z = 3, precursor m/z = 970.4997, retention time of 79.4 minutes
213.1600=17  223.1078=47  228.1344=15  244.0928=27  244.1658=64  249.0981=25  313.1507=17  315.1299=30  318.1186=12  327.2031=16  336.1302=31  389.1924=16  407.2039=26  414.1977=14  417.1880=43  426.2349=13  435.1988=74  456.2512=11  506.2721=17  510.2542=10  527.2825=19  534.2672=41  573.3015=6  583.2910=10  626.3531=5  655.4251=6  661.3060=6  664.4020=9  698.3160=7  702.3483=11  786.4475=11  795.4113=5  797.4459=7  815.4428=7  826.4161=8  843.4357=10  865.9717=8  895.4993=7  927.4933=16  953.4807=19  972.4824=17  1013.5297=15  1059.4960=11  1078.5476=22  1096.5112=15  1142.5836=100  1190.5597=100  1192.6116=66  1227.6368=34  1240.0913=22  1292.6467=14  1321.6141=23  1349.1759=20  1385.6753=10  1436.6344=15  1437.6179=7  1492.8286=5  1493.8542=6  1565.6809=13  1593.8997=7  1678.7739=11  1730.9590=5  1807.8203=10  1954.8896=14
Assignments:
213.16 → b2
228.13 → int. AVG
315.13 → int. NEA
327.20 → b3
414.20 → int. NEAV
456.25 → b4
510.25 → b5-NH3
527.28 → b5
626.35 → b6
664.40 → y5
797.45 → y13++
865.97 → y14++
1078.55 → y17++
1142.58 → y19++
1227.64 → y21++
1349.18 → y23++
1492.83 → y12
1593.90 → y13
1730.96 → y14
Top candidate: VLNEAVGAMMYHTITLTREDLEKFK (prob. 0.90)
Modifications: none | Molecular formula: C129H209N33O39S2 | Theoretical neutral mass: 2908.4827 Da | Cleavages seen: 10 of 24 | Protein match: C-terminal-binding protein 2 (Ctbp2, P56546) | Protein positions: 72-96 | Protein's organism: Mus musculus | Precursor neutral mass: 2908.477 Da | Order not shown by the fragments: V1-L2, G7-A8, M9-Y11, I14-D20, L21-K25

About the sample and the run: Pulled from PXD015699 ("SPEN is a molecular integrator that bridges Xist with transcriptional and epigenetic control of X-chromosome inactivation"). Derived from Mus musculus. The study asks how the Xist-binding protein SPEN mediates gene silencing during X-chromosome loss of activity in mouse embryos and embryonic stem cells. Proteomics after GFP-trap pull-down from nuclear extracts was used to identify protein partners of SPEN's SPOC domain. Experimental condition: material: nuclear extract; extract: GFP-trap immunoprecipitate. The proteins had been digested by trypsin. Fragmentation by HCD; spectra measured on Q Exactive HF-X.